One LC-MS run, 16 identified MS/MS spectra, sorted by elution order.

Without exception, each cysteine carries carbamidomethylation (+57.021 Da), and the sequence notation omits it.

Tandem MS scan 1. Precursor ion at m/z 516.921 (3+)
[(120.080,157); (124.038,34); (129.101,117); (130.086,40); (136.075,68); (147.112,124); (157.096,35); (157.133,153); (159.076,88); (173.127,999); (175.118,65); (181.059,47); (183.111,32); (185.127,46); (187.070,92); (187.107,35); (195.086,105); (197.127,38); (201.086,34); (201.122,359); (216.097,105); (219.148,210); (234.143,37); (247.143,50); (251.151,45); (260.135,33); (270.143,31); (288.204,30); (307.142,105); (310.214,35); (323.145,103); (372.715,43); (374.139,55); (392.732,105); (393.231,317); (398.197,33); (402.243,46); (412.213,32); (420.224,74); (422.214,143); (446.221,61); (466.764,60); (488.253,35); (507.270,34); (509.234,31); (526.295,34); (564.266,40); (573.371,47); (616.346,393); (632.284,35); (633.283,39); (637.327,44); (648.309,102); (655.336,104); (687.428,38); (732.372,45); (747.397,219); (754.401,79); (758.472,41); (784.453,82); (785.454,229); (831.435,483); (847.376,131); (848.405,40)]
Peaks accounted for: 147.112 y1 | 526.295 y4 | 655.336 y5 | 754.401 y6 | 564.266 y9(2+) | 195.086 b2 | 323.145 b3 | 422.214 b4 | 260.135 b5(2+) | 648.309 b6 | 633.283 b11(2+) | 129.101 y1-H2O | 130.086 y1-NH3 | 637.327 y5-H2O
Candidate sequences:
#1 GHQVPEM(ox)VEELHK [good]
Chemical formula: C66H105N19O22S
Theoretical neutral mass: 1547.7402 Da
Share of listed intensity explained: 16%
Cleavages seen: 10 of 12
Order taken from the database: G1-H2, E10-L11

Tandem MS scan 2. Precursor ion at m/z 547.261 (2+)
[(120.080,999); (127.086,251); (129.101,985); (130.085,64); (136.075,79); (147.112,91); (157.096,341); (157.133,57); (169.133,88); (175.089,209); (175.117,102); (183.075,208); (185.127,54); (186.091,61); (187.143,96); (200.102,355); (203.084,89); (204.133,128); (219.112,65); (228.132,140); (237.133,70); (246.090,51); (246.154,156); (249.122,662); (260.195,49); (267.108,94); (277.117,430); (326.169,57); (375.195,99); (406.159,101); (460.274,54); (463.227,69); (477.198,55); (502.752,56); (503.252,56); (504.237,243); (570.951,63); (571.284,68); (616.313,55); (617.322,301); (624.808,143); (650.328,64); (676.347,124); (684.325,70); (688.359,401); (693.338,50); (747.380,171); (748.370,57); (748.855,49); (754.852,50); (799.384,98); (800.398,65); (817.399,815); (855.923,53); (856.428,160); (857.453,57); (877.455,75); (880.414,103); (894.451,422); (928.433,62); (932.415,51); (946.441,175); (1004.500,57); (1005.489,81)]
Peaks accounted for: 175.117 y1 | 246.154 y2 | 375.195 y3 | 504.237 y4 | 617.322 y5 | 688.359 y6 | 817.399 y7 | 946.441 y8 | 277.117 b2 | 406.159 b3 | 477.198 b4 | 799.384 y7-H2O | 928.433 y8-H2O | 249.122 a2 | 157.133 int(AL-CO) | 185.127 int(AL) | 120.080 imm. F
Candidate sequences:
#1 FEEALEEAR [firm]
Chemical formula: C47H72N12O18
Theoretical neutral mass: 1092.5088 Da
Share of listed intensity explained: 45%
Cleavages seen: 8 of 8
Order taken from the database: none

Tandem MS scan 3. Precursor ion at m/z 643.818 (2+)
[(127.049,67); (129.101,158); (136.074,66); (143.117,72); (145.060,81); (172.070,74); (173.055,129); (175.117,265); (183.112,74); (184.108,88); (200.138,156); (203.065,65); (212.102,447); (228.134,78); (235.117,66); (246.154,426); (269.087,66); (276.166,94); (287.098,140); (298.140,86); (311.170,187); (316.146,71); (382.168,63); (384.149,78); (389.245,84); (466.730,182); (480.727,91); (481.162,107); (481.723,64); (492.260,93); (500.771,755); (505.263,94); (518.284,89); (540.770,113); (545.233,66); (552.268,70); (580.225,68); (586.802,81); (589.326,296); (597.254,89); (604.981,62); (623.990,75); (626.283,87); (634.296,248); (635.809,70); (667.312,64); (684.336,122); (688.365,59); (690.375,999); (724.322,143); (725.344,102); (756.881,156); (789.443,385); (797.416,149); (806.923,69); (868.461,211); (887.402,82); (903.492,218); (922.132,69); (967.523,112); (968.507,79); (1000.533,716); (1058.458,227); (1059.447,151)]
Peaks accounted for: 175.117 y1 | 276.166 y2 | 389.245 y3 | 518.284 y4 | 589.326 y5 | 690.375 y6 | 789.443 y7 | 903.492 y8 | 1000.533 y9 | 500.771 y9(2+) | 173.055 b2 | 287.098 b3 | 384.149 b4 | 597.254 b6 | 492.260 y9-NH3(2+) | 269.087 b3-H2O | 481.162 b5-NH3 | 580.225 b6-NH3 | 145.060 a2 | 172.070 int(GN) | 184.108 int(NP-CO) | 212.102 int(NP) | 311.170 int(PNV)
Candidate sequences:
#1 DGNPNVTAEITR [firm]
Chemical formula: C52H87N17O21
Theoretical neutral mass: 1285.6262 Da
Share of listed intensity explained: 55%
Cleavages seen: 10 of 11
Order taken from the database: D1-G2
Likely co-fragmented peptide: DSLVHSSPHVALSHVDAR (3+), giving 203.065 b2 | 246.154 y2 | 316.146 b3 | 684.336 y6 | 797.416 y7 | 868.461 y8 | 967.523 y9

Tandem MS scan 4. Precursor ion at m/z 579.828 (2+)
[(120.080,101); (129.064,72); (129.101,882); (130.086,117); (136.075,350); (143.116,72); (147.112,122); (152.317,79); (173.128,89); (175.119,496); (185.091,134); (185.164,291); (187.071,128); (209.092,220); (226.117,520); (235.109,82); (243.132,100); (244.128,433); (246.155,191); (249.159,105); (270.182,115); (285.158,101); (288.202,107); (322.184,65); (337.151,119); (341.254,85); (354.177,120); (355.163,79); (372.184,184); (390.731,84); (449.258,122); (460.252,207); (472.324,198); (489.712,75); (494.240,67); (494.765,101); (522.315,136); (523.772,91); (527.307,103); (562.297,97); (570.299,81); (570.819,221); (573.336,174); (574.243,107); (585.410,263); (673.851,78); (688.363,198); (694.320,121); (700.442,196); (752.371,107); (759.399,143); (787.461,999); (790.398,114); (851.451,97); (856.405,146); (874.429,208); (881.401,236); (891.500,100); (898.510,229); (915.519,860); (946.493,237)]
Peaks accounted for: 175.119 y1 | 288.202 y2 | 472.324 y4 | 585.410 y5 | 700.442 y6 | 787.461 y7 | 915.519 y8 | 522.315 y9(2+) | 244.128 b2 | 372.184 b3 | 574.243 b5 | 898.510 y8-NH3 | 449.258 y8-H2O(2+) | 226.117 b2-H2O | 354.177 b3-H2O | 355.163 b3-NH3 | 570.819 precursor-H2O(2+)
Candidate sequences:
#1 DKQSDIAILR [firm]
Chemical formula: C49H87N15O17
Theoretical neutral mass: 1157.6404 Da
Share of listed intensity explained: 45%
Cleavages seen: 8 of 9
Order taken from the database: A7-I8

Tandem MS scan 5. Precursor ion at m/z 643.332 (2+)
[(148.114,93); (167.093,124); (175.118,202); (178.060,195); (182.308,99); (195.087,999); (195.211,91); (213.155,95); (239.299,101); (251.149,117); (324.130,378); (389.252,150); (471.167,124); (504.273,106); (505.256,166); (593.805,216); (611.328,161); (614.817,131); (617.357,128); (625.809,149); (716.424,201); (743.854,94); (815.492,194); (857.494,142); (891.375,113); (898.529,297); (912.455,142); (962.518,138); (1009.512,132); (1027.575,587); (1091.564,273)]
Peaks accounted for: 175.118 y1 | 389.252 y3 | 504.273 y4 | 617.357 y5 | 716.424 y6 | 815.492 y7 | 962.518 y8 | 1091.564 y9 | 614.817 y10(2+) | 195.087 b2 | 324.130 b3 | 471.167 b4 | 898.529 y8-CH4SO | 1027.575 y9-CH4SO | 167.093 a2 | 611.328 precursor-CH4SO(2+)
Candidate sequences:
#1 GHEM(ox)VVIDTLR [firm]
Chemical formula: C54H92N16O18S
Theoretical neutral mass: 1284.6496 Da
Share of listed intensity explained: 68%
Cleavages seen: 9 of 10
Order taken from the database: T9-L10

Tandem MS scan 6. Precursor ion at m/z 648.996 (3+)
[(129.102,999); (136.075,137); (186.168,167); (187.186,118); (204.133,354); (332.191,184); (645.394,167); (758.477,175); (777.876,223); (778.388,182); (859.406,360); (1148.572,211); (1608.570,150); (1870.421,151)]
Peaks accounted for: 204.133 y2 | 332.191 y3 | 645.394 y6 | 758.477 y7 | 1148.572 y10 | 777.876 y13(2+) | 859.406 y14(2+) | 129.102 y1-H2O | 136.075 imm. Y
Candidate sequences:
#1 KVYYDKDCDLSIIQGK [good]
Chemical formula: C86H137N21O28S
Theoretical neutral mass: 1943.9663 Da
Share of listed intensity explained: 79%
Cleavages seen: 7 of 15
Order taken from the database: K1-V2, Y4-K6, D7-D9, S11-I13, G15-K16

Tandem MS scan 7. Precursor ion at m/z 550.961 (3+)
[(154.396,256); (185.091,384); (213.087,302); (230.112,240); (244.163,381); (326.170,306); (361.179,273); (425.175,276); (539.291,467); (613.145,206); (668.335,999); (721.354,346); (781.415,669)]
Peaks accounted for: 244.163 y2 | 539.291 y5 | 668.335 y6 | 781.415 y7 | 213.087 b2 | 326.170 b3 | 185.091 a2 | 230.112 int(TQ) | 425.175 int(ETGH)
Candidate sequences:
#1 DPITQTTLIETGHPK [good]
Chemical formula: C72H119N19O25
Theoretical neutral mass: 1649.8625 Da
Share of listed intensity explained: 79%
Cleavages seen: 6 of 14
Order taken from the database: D1-P2, T4-L8, T11-H13, P14-K15

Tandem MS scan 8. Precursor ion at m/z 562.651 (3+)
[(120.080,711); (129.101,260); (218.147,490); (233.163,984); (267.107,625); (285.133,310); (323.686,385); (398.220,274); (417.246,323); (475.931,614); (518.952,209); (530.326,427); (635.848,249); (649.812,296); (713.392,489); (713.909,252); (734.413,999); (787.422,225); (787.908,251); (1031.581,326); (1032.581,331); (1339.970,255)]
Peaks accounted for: 218.147 y2 | 417.246 y4 | 530.326 y5 | 734.413 y7 | 1031.581 y10 | 713.392 y13(2+) | 475.931 y13(3+) | 398.220 b3 | 129.101 y1-H2O | 233.163 a2 | 267.107 int(HE) | 285.133 int(FH) | 120.080 imm. F | 1032.581 y10+i
Candidate sequences:
#1 IFHEKPSIGFLAQAK [firm]
Chemical formula: C80H124N20O20
Theoretical neutral mass: 1684.9301 Da
Share of listed intensity explained: 77%
Cleavages seen: 7 of 14
Order taken from the database: I1-F2, E4-K5, P6-I8, G9-F10, A12-Q13, A14-K15

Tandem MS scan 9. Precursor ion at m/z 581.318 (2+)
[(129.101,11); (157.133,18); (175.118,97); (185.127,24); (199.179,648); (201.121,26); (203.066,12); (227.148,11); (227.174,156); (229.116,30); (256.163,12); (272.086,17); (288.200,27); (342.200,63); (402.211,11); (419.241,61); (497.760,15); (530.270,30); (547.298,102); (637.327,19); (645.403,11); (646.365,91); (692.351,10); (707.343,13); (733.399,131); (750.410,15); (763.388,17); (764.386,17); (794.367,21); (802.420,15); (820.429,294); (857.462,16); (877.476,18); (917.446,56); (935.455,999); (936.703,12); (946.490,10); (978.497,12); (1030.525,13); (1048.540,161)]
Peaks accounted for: 175.118 y1 | 288.200 y2 | 419.241 y3 | 547.298 y4 | 646.365 y5 | 733.399 y6 | 820.429 y7 | 935.455 y8 | 1048.540 y9 | 227.174 b2 | 342.200 b3 | 402.211 y3-NH3 | 530.270 y4-NH3 | 802.420 y7-H2O | 917.446 y8-H2O | 1030.525 y9-H2O | 199.179 a2 | 201.121 int(LD-CO) | 203.066 int(DS) | 229.116 int(LD)
Candidate sequences:
#1 LLDSSVQMIR [firm]
Chemical formula: C49H88N14O16S
Theoretical neutral mass: 1160.6223 Da
Share of listed intensity explained: 91%
Cleavages seen: 9 of 9
Order taken from the database: none

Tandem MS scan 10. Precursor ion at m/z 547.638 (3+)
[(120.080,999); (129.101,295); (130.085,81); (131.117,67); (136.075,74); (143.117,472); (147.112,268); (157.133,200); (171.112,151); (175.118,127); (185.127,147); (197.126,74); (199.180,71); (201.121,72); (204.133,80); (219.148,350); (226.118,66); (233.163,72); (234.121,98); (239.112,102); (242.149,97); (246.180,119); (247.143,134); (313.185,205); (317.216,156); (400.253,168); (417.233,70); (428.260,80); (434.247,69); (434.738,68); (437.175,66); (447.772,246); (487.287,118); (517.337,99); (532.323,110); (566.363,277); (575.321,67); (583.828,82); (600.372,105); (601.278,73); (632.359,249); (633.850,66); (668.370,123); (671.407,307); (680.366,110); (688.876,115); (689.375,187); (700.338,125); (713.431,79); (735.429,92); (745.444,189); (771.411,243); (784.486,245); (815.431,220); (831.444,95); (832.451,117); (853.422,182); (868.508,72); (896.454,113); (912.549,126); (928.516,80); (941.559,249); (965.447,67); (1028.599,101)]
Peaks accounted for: 147.112 y1 | 246.180 y2 | 317.216 y3 | 517.337 y5 | 632.359 y6 | 745.444 y7 | 941.559 y9 | 1028.599 y10 | 633.850 y12(2+) | 771.411 y14(2+) | 247.143 b2 | 700.338 b6 | 896.454 b8 | 129.101 y1-H2O | 130.085 y1-NH3 | 688.876 y13-H2O(2+) | 219.148 a2 | 120.080 imm. F | 689.375 y13-H2O(2+)+i
Candidate sequences:
#1 VFQTHSPVIDSIAVK [firm]
Chemical formula: C75H121N19O22
Theoretical neutral mass: 1639.8934 Da
Share of listed intensity explained: 42%
Cleavages seen: 11 of 14
Order taken from the database: T4-H5, P7-V8, S11-I12

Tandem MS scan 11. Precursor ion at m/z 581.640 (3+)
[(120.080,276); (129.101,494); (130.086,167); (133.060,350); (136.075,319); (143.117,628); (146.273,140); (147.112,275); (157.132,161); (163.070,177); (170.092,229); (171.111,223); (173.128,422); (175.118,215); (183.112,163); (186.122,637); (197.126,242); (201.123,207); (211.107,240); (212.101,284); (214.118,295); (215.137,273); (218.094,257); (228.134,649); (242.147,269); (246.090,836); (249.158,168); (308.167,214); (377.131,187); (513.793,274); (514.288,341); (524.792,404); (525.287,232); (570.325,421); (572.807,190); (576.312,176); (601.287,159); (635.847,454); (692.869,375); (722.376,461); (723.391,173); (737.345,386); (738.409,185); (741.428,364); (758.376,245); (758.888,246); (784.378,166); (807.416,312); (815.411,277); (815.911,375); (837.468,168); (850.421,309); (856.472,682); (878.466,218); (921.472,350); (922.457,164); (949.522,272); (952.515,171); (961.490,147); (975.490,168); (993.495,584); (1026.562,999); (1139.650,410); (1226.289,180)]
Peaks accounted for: 147.112 y1 | 741.428 y6 | 856.472 y7 | 1026.562 y9 | 513.793 y9(2+) | 1139.650 y10 | 570.325 y10(2+) | 635.847 y11(2+) | 692.869 y12(2+) | 815.411 y14(2+) | 228.134 b2 | 129.101 y1-H2O | 130.086 y1-NH3 | 952.515 y8-NH3 | 211.107 b2-NH3 | 377.131 int(MNM) | 815.911 y14(2+)+i
Candidate sequences:
#1 INMNMIGLDNRPQVK [firm]
Chemical formula: C73H127N23O22S2
Theoretical neutral mass: 1741.8967 Da
Share of listed intensity explained: 34%
Cleavages seen: 9 of 14
Order taken from the database: G7-L8, N10-V14

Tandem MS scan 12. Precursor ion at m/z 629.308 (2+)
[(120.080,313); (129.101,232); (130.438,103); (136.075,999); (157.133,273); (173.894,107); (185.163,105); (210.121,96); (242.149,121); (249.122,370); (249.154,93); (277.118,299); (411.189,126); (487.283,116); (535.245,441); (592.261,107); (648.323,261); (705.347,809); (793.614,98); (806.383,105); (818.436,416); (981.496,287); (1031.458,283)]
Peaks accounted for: 535.245 y5 | 648.323 y6 | 705.347 y7 | 818.436 y8 | 981.496 y9 | 277.118 b2 | 249.122 a2 | 120.080 imm. F | 136.075 imm. Y
Candidate sequences:
#1 EFYLGISSGER [firm]
Chemical formula: C56H84N14O19
Theoretical neutral mass: 1256.6037 Da
Share of listed intensity explained: 68%
Cleavages seen: 5 of 10
Order taken from the database: E1-F2, S7-R11

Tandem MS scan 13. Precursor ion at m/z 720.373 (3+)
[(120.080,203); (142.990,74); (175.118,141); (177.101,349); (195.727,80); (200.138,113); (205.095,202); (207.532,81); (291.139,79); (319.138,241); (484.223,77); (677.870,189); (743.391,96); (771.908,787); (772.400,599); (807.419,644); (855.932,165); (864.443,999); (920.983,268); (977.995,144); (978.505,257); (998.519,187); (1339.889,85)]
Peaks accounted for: 175.118 y1 | 998.519 y10 | 677.870 y13(2+) | 743.391 y14(2+) | 771.908 y15(2+) | 807.419 y16(2+) | 864.443 y17(2+) | 920.983 y18(2+) | 977.995 y19(2+) | 205.095 b2 | 319.138 b3 | 855.932 y17-NH3(2+) | 177.101 a2 | 120.080 imm. F | 978.505 y19(2+)+i
Candidate sequences:
#1 GFNLNAGMSLRPVSAAPSVDR [good]
Chemical formula: C92H151N29O29S
Theoretical neutral mass: 2158.0953 Da
Share of listed intensity explained: 80%
Cleavages seen: 9 of 20
Order taken from the database: G1-F2, S9-R11, P12-D20

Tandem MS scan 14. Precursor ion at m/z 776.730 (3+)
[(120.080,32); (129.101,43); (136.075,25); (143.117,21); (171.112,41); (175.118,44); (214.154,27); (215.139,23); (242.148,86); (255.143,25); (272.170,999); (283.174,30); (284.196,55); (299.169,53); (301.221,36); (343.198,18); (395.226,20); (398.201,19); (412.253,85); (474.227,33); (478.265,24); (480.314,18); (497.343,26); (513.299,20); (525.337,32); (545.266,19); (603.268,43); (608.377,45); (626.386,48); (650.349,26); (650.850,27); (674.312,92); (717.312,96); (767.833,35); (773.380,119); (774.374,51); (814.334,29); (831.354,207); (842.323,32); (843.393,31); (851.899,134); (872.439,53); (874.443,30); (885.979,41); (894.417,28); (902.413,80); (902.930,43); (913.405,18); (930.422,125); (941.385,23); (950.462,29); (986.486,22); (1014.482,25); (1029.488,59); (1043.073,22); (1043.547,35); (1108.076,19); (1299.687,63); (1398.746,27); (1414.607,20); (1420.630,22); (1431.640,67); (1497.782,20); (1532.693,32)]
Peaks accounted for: 175.118 y1 | 272.170 y2 | 474.227 y4 | 603.268 y5 | 717.312 y6 | 831.354 y7 | 930.422 y8 | 1029.488 y9 | 1420.630 y12 | 851.899 y15(2+) | 902.413 y16(2+) | 171.112 b2 | 284.196 b3 | 412.253 b4 | 525.337 b5 | 626.386 b6 | 1299.687 b12 | 650.349 b12(2+) | 1398.746 b13 | 255.143 y2-NH3 | 814.334 y7-NH3 | 913.405 y8-NH3 | 843.393 y15-NH3(2+) | 950.462 y17-NH3(2+) | 1014.482 y18-NH3(2+) | 395.226 b4-NH3 | 608.377 b6-H2O | 143.117 a2 | 497.343 a5 | 214.154 int(LQ-CO) | 215.139 int(LT) | 242.148 int(LQ) | 283.174 int(PGK) | 299.169 int(GLQ) | 343.198 int(QLT) | 398.201 int(PGKD) | 545.266 int(PGKDF) | 674.312 int(PGKDFE) | 120.080 imm. F | 650.850 b12(2+)+i
Candidate sequences:
#1 LGLQLTPGKDFEVVNNESDPR [firm]
Chemical formula: C101H162N28O35
Theoretical neutral mass: 2327.1757 Da
Share of listed intensity explained: 77%
Cleavages seen: 14 of 20
Order taken from the database: L1-G2, P7-K9, D10-E12, S18-D19

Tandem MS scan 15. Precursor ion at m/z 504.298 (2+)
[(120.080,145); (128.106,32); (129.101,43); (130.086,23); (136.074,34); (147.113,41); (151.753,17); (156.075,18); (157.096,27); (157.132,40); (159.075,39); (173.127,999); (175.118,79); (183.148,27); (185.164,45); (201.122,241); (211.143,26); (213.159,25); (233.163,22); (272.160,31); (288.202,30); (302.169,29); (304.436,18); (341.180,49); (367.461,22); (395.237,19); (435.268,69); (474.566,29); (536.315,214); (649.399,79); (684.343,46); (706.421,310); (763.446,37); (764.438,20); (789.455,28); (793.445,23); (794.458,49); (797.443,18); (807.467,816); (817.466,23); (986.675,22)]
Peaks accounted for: 175.118 y1 | 288.202 y2 | 435.268 y3 | 536.315 y4 | 649.399 y5 | 706.421 y6 | 807.467 y7 | 201.122 b2 | 302.169 b3 | 789.455 y7-H2O | 341.180 b4-H2O | 173.127 a2 | 159.075 int(TG) | 272.160 int(ITG) | 120.080 imm. F
Candidate sequences:
#1 SITGLTFIR [firm]
Chemical formula: C46H78N12O13
Theoretical neutral mass: 1006.5811 Da
Share of listed intensity explained: 81%
Cleavages seen: 7 of 8
Order taken from the database: S1-I2

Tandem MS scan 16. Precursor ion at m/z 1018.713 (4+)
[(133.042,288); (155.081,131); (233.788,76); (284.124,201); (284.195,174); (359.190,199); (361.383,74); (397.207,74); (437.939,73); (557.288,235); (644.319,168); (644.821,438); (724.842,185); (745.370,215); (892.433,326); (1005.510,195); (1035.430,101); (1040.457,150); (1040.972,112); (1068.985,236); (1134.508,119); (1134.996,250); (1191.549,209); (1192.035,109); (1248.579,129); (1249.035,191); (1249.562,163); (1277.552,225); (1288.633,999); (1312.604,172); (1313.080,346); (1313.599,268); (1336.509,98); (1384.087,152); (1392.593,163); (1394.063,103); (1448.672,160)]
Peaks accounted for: 359.190 y3 | 557.288 y5 | 644.319 y6 | 745.370 y7 | 892.433 y8 | 1005.510 y9 | 1288.633 y12 | 644.821 y12(2+) | 1448.672 y13 | 724.842 y13(2+) | 284.195 b3 | 1040.457 b21(2+) | 1068.985 b22(2+) | 1134.508 b23(2+) | 1248.579 b25(2+) | 1312.604 b27(2+) | 1392.593 b28(2+) | 1313.080 y25-NH3(2+) | 155.081 int(PG) | 284.124 int(PGE) | 397.207 int(PGEI) | 133.042 imm. C(cam)
Candidate sequences:
#1 VAILSGGGSGHEPMHCGFVGEGMLDGACPGEIFTSPTPDK [good]
Chemical formula: C174H267N47O58S4
Theoretical neutral mass: 4070.8271 Da
Share of listed intensity explained: 71%
Cleavages seen: 13 of 39
Order taken from the database: V1-I3, L4-E21, L24-D25, G26-A27, P29-E31, P36-T37, P38-K40

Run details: The protease used was trypsin. MS2 spectra: HCD, acquired on Orbitrap Exploris 480.